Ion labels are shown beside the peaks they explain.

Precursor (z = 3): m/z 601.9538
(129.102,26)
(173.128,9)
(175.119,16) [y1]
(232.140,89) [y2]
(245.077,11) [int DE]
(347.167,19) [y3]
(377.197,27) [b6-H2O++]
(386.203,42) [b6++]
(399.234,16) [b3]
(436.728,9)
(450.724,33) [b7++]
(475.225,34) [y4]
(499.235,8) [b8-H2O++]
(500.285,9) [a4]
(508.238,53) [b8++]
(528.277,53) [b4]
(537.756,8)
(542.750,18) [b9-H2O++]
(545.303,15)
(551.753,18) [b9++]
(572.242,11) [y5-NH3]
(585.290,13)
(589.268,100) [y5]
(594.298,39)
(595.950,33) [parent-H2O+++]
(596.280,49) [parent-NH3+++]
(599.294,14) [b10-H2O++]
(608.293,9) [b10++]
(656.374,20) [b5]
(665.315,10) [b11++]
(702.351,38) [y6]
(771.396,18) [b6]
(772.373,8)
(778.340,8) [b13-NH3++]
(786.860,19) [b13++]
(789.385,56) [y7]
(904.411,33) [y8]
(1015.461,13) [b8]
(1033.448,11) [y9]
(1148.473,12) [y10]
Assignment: RELEKDEDSLNQDGR
Conf.: 99%
Theoretical neutral mass: 1802.8395 Da | Error: +0.0 ppm | Intensity explained: 88% | Backbone bonds with an ion: 12 of 14 | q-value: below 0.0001 | Protein match: NECAP PHear domain-containing protein (AXG93_4225s1270, A0A176WTF1) | Protein's organism: Marchantia polymorpha

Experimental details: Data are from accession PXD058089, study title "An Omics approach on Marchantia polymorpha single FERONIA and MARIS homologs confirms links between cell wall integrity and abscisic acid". The sample originates from Marchantia polymorpha. The sample: run type: fraction series; material: thallus with rhizoids; pooled conditions: Tak-1, Tak-2, Mpfer-1, Mpmri-1; extract: strong cation exchange fractionation; fraction: SCX fraction 8. Enzymatic digestion was performed using trypsin. Fragment spectra were generated by HCD and measured on Q Exactive Plus.